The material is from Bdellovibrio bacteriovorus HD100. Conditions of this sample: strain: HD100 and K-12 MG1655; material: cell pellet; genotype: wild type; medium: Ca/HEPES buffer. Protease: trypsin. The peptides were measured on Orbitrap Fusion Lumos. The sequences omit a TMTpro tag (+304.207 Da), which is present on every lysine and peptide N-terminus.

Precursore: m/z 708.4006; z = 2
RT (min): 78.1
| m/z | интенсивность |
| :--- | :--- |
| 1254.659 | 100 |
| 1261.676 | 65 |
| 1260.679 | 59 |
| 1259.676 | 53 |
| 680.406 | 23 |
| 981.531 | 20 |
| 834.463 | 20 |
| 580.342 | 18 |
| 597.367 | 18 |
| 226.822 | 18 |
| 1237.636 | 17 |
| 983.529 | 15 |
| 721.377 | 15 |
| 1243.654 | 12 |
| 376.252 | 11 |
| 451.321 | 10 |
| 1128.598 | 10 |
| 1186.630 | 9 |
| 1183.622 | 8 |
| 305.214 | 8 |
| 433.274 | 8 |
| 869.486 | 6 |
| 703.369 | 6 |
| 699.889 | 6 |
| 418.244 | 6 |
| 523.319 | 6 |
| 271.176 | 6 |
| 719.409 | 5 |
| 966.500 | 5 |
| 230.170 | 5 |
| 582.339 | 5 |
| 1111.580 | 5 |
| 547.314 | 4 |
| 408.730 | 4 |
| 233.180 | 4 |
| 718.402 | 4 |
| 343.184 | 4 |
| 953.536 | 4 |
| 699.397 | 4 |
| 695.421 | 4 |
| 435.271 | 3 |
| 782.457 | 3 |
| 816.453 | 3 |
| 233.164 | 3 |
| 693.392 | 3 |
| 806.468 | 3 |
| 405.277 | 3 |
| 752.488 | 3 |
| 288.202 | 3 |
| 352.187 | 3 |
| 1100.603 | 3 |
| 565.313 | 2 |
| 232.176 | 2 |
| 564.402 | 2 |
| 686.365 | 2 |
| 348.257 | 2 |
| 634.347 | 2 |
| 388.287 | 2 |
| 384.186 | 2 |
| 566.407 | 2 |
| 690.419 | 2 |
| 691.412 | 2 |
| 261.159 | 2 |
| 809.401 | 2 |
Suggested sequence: QNSSLFFLR - very strong
Modified residues: only the fixed ones
Calculated mass: 1414.7893 Da
Precursor mass error: -1.9 ppm
Backbone bonds with an ion: 7 of 8
Neutral mass: 1414.787 Da
Annotated peaks: b6 = 981.531; b5 = 834.463; y8 = 983.529; b4 = 721.377; b7 = 1128.598; cleaved tag = 305.214; b1 = 433.274; y7 = 869.486; b4-H2O = 703.369; p-NH3²⁺ = 699.889; y3-NH3 = 418.244; y2-NH3 = 271.176; y8-NH3 = 966.500; y4 = 582.339; b7-NH3 = 1111.580; b2 = 547.314; a6 = 953.536; p-H2O²⁺ = 699.397; y5 = 695.421; y3 = 435.271; y6 = 782.457; b5-H2O = 816.453; a5 = 806.468; a1 = 405.277; y2 = 288.202; a7 = 1100.603; y4-NH3 = 565.313; b3 = 634.347